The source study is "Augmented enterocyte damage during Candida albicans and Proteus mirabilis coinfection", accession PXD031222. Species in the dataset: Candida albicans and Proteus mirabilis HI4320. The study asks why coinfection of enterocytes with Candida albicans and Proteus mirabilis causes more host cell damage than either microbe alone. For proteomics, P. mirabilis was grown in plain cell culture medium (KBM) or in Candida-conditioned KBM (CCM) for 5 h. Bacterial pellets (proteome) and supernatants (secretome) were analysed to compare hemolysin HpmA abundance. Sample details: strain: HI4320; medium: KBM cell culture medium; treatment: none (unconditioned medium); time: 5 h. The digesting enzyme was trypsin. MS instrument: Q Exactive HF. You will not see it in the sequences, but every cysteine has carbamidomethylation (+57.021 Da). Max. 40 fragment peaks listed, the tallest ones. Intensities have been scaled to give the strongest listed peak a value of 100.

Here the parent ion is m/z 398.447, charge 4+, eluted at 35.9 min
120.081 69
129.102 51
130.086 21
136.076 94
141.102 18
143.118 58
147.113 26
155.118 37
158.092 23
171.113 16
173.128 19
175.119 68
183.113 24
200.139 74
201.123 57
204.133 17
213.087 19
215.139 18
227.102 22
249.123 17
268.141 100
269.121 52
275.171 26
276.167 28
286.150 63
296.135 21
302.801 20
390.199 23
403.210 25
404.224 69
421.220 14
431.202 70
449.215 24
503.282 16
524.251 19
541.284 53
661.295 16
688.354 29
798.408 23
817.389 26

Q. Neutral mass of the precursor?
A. 1589.759 Da, calculated as (m/z − 1.00728) × 4.

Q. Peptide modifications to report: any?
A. None to report.

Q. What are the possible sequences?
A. ERYPDIEFHQTR
Estimated probability: 99%
Also possible: none close

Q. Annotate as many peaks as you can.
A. 120.081 (imm(F)), 136.076 (imm(Y)), 158.092 (y1-17), 175.119 (y1), 213.087 (internal PD), 268.141 (b2-18), 269.121 (b2-17), 276.167 (y2), 286.150 (b2), 404.224 (y3), 421.220 (a3), 431.202 (b3-18), 449.215 (b3), 541.284 (y4), 661.295 (b5), 688.354 (y5), 817.389 (y6)
Likely interfering peptide: NIGISAHIDAGK (3+), giving 147.113 (y1), 204.133 (y2), 275.171 (y3), 390.199 (y4), 503.282 (y5), 798.408 (y8)